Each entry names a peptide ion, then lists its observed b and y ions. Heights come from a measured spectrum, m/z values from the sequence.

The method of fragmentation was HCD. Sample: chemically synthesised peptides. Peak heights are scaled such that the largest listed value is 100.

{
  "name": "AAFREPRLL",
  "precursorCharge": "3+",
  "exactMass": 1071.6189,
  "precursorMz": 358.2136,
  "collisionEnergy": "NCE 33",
  "mz": [132.10,143.08,245.19,288.15,392.25,401.29,414.73,465.78,498.34,501.30,627.38],
  "I": [10,14,6,2,7,3,2,72,79,100,20],
  "assignment": ["y1+","b2+","y2+","b5++","y6++","y3+","b7++","y7++","y4+","y8++","y5+"]
}

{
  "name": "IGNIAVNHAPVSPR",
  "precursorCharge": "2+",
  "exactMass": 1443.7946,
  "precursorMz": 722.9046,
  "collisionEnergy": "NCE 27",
  "mz": [171.11,175.12,272.17,285.16,359.20,382.21,398.24,439.24,458.27,469.28,488.77,524.29,555.32,568.35,580.83,626.36,637.85,666.36,682.39,763.42,819.45,877.46,890.48,976.53,987.54,1047.57,1086.61,1160.65,1173.64],
  "I": [4,6,17,51,18,3,13,7,2,20,9,32,100,11,19,54,24,38,5,46,23,83,45,48,3,59,7,5,6],
  "assignment": ["b2+","y1+","y2+","b3+","y3+","y7++","b4+","y8++","y4+","b5+","y9++","y10++","y5+","b6+","y11++","y6+","y12++","y13++","b7+","y7+","b8+","y8+","b9+","y9+","b10+","y10+","b11+","y11+","b12+"]
}

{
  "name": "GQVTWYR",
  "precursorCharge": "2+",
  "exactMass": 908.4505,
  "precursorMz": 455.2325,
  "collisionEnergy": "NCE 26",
  "mz": [175.12,186.09,285.16,313.16,338.18,386.20,524.26,625.31,724.38],
  "I": [13,96,11,3,15,2,29,100,98],
  "assignment": ["y1+","b2+","b3+","y4++","y2+","b4+","y3+","y4+","y5+"]
}

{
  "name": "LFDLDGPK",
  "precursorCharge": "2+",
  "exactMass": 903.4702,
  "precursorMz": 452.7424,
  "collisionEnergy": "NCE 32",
  "mz": [147.11,244.17,261.16,301.19,376.19,416.21,529.30,644.33,791.39],
  "I": [3,17,6,67,3,15,25,100,73],
  "assignment": ["y1+","y2+","b2+","y3+","b3+","y4+","y5+","y6+","y7+"]
}

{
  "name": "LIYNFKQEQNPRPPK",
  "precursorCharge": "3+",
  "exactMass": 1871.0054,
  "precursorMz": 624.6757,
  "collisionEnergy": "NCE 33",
  "mz": [147.11,171.11,227.18,244.17,249.16,297.69,341.22,390.24,497.32,547.29,594.37,611.34,651.35,684.87,708.42,741.89,766.40,814.93,823.43,836.47,879.97,965.52,1093.57,1221.67,1368.74],
  "I": [5,2,30,6,6,3,25,1,2,6,44,14,1,21,22,32,3,27,100,14,12,18,26,6,1],
  "assignment": ["y1+","y3++","b2+","y2+","y4++","y5++","y3+","b3+","y4+","y9++","y5+","y10++","b5+","y11++","y6+","y12++","b12++","b13++","y13++","y7+","y14++","y8+","y9+","y10+","y11+"]
}

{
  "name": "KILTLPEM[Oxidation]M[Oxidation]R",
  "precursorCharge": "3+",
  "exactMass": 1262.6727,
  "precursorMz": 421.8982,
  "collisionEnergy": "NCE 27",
  "mz": [175.12,242.19,322.15,348.15,355.27,404.69,456.32,469.19,568.30,569.40,598.23,695.29],
  "I": [3,2,3,100,6,2,32,13,3,24,14,29],
  "assignment": ["y1+","b2+","y2+","y5++","b3+","y6++","b4+","y3+","y9++","b5+","y4+","y5+"]
}

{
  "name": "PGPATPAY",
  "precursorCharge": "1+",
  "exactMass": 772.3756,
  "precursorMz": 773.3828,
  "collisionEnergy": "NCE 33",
  "mz": [155.08,182.08,252.13,253.12,323.17,350.17,424.22,451.22,521.27,592.31,619.31,676.33],
  "I": [27,2,100,8,65,82,80,31,6,10,22,10],
  "assignment": ["b2+","y1+","b3+","y2+","b4+","y3+","b5+","y4+","b6+","b7+","y6+","y7+"]
}

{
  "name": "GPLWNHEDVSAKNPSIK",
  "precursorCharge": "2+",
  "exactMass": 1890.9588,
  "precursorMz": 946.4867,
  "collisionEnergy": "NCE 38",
  "mz": [147.11,155.08,260.20,268.17,347.23,444.28,454.24,558.32,568.29,662.85,686.42,705.35,724.85,757.46,812.91,834.39,844.49,943.56,949.42,1048.48,1058.58,1135.52,1187.63,1206.55,1324.69,1334.65,1438.73],
  "I": [17,52,20,33,19,100,10,29,4,3,8,17,7,10,3,14,17,4,14,21,9,8,10,14,8,4,3],
  "assignment": ["y1+","b2+","y2+","b3+","y3+","y4+","b4+","y5+","b5+","y12++","y6+","b6+","b13++","y7+","y14++","b7+","y8+","y9+","b8+","b9+","y10+","b10+","y11+","b11+","y12+","b12+","y13+"]
}

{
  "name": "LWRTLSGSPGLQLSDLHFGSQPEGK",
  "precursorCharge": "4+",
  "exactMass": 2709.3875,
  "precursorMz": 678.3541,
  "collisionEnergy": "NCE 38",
  "mz": [147.11,204.13,333.18,425.21,430.23,456.27,493.74,528.29,550.28,603.98,645.32,651.31,702.34,707.85,757.44,814.46,828.42,849.41,856.93,866.44,901.49,986.47,1055.56,1099.55,1168.65,1301.61],
  "I": [38,66,14,9,100,10,17,9,12,6,10,20,44,18,8,34,8,53,16,8,56,25,45,11,8,14],
  "assignment": ["y1+","y2+","y3+","y8++","y4+","b3+","y9++","b10++","y10++","y17+++","y6+","y12++","y7+","y13++","b6+","b7+","y15++","y8+","y16++","y24+++","b8+","y9+","b10+","y10+","b11+","y12+"]
}

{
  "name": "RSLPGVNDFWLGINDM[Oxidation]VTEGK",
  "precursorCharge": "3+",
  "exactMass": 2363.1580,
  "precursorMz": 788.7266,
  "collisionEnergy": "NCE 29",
  "mz": [147.11,204.13,244.14,333.18,357.22,420.22,434.22,455.20,493.76,511.30,511.74,533.29,540.26,586.80,596.80,610.37,643.34,671.85,680.33,724.41,795.36,839.44,909.40,916.44,986.51,1004.48,1016.50,1022.48,1079.50,1172.58,1192.59,1285.67,1342.69,1378.67,1455.77],
  "I": [4,22,3,11,27,15,25,3,7,6,4,7,2,41,6,20,9,18,10,8,14,65,44,2,100,3,16,13,97,56,29,15,17,9,5],
  "assignment": ["y1+","y2+","b2+","y3+","b3+","b8++","y4+","y8++","b9++","b5+","y9++","y5+","y10++","b10++","y11++","b6+","b11++","b12++","y6+","b7+","y7+","b8+","y8+","b16++","b9+","y18++","b18++","y9+","y10+","b10+","y11+","b11+","b12+","y12+","b13+"]
}

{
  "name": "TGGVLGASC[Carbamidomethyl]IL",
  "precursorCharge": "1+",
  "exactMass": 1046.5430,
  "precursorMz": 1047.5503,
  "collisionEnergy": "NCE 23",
  "mz": [315.17,405.22,428.25,485.27,492.25,556.31,563.29,620.31,643.34,733.39,803.37,832.46,889.48,916.46,946.50],
  "I": [4,3,8,7,3,38,4,36,24,36,38,4,9,100,1],
  "assignment": ["b4+","y3+","b5+","b6+","y4+","b7+","y5+","y6+","b8+","y7+","b9+","y8+","y9+","b10+","y10+"]
}

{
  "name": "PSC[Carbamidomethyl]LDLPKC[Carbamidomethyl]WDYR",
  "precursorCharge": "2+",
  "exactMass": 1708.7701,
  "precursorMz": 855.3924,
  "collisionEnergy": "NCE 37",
  "mz": [175.12,185.09,338.18,345.12,453.21,458.21,464.21,512.74,573.23,639.29,799.32,806.87,927.41,1024.47,1137.55,1252.58,1365.66,1525.69,1612.72],
  "I": [13,8,100,20,3,8,3,4,27,5,12,2,7,90,31,21,8,3,3],
  "assignment": ["y1+","b2+","y2+","b3+","y3+","b4+","y6++","y7++","b5+","y4+","y5+","y12++","y6+","y7+","y8+","y9+","y10+","y11+","y12+"]
}

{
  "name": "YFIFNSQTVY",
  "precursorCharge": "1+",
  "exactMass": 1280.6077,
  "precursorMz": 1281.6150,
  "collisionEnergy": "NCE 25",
  "mz": [182.08,281.15,311.14,382.20,424.22,510.26,571.29,597.29,685.33,711.33,772.37,858.40,900.43,971.48,1001.47,1100.54],
  "I": [3,3,85,4,99,23,38,12,78,15,96,29,73,15,100,79],
  "assignment": ["y1+","y2+","b2+","y3+","b3+","y4+","b4+","y5+","b5+","y6+","b6+","y7+","b7+","y8+","b8+","b9+"]
}